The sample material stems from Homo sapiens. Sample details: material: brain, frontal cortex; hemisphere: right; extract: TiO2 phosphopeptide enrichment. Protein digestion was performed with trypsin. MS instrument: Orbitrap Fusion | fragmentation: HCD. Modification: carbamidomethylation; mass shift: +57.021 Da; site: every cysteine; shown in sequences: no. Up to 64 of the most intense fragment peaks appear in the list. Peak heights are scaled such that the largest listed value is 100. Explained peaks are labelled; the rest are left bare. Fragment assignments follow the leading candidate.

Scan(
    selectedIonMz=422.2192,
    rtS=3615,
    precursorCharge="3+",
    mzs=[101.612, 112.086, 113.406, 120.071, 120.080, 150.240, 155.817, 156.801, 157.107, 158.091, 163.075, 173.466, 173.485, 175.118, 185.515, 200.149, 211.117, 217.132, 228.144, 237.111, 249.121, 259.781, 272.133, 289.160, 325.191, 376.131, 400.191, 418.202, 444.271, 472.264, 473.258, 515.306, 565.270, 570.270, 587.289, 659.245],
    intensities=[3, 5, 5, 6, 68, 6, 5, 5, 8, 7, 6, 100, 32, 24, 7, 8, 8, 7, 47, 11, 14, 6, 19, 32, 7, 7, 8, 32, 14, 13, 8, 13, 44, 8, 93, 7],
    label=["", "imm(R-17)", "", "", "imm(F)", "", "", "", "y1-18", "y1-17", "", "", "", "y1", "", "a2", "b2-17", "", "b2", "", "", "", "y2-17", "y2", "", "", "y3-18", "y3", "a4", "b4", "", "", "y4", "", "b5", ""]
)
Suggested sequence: RAPFDLFENR (near certain, 99%)
Calculated mass: 1263.6360 Da
Precursor mass error: -0.2 ppm
Share of listed intensity explained: 62%
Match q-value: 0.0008
From protein: Heat shock protein HSP 90-alpha (HSP90AA1, P07900)
Position in protein: 346-355
Order taken from the database: R1-A2, P3-F4